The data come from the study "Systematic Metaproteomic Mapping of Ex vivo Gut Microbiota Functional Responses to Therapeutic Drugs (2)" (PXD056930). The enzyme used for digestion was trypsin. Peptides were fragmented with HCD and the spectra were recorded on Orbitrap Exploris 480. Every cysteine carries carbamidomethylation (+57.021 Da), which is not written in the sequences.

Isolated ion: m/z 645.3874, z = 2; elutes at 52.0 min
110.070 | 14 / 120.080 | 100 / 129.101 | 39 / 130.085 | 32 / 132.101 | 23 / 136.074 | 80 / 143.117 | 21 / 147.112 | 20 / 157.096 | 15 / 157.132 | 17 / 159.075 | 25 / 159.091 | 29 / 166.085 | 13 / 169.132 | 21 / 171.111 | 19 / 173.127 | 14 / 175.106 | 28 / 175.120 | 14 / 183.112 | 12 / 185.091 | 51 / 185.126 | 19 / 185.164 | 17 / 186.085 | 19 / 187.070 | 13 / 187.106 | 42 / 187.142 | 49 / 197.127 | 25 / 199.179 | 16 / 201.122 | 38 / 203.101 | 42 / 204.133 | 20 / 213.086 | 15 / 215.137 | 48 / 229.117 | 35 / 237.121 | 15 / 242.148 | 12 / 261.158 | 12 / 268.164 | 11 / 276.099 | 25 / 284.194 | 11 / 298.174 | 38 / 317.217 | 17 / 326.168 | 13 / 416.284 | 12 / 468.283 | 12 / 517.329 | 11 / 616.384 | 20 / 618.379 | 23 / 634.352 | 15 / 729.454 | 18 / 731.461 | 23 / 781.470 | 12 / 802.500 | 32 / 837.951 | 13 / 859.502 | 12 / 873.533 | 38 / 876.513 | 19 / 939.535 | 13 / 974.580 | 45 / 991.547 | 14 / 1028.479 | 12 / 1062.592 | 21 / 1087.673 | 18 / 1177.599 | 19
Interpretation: TTLTAAITKVLAS
Probability: 99%
Calculated mass: 1288.7602 Da
Share of listed intensity explained: 25%
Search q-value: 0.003
Measured neutral mass: 1288.760 Da
Peptide ends: one end was not made by the enzyme
Peaks accounted for:
517.33 → y5
618.38 → y6
731.46 → y7
802.50 → y8
873.53 → y9
974.58 → y10
1087.67 → y11
203.10 → b2
159.08 → y2-H2O
185.09 → b2-H2O
298.17 → b3-H2O
175.11 → a2
284.19 → VLA internal